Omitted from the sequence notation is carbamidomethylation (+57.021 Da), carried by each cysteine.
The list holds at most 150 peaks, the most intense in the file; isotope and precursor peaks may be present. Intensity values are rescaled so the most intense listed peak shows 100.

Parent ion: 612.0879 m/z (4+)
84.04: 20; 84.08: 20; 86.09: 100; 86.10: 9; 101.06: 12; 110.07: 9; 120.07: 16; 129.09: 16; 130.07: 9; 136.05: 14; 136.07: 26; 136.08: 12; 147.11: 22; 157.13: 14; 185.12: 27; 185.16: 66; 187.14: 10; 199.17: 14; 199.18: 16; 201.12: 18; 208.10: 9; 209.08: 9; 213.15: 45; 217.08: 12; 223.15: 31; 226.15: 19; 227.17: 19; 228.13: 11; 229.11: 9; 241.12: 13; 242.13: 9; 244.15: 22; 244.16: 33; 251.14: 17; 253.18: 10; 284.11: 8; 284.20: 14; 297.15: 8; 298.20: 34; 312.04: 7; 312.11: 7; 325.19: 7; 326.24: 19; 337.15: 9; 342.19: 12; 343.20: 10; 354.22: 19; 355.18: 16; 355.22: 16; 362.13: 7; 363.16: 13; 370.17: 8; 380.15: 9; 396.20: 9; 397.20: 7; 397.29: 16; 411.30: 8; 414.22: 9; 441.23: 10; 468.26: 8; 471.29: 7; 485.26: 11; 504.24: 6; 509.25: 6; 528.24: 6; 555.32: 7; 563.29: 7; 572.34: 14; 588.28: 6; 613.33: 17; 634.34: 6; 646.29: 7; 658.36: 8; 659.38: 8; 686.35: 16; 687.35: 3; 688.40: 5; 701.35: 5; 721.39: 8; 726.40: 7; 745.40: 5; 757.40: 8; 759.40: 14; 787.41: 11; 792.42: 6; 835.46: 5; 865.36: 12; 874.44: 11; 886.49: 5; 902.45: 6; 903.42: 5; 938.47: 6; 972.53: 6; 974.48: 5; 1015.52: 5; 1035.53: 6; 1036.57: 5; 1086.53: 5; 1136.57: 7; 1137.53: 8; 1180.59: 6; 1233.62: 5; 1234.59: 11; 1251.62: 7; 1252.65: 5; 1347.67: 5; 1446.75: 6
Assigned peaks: 244.16: y2, 471.29: y4, 572.34: y5, 326.24: b3, 397.29: b4, 354.22: y3-H2O, 555.32: y5-NH3, 903.42: y16-NH3++
Peptide call: VLLALIDTGLTREEAYDTVQPK (low, 60%); alternatively other (low, 40%)
Measured neutral mass: 2444.322 Da

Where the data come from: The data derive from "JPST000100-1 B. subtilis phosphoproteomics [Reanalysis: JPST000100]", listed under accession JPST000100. Sample organism: Bacillus subtilis. Sample conditions: extract: phosphopeptide enrichment. Proteins were proteolysed with trypsin. The experiment used TripleTOF 5600 as its mass spectrometer.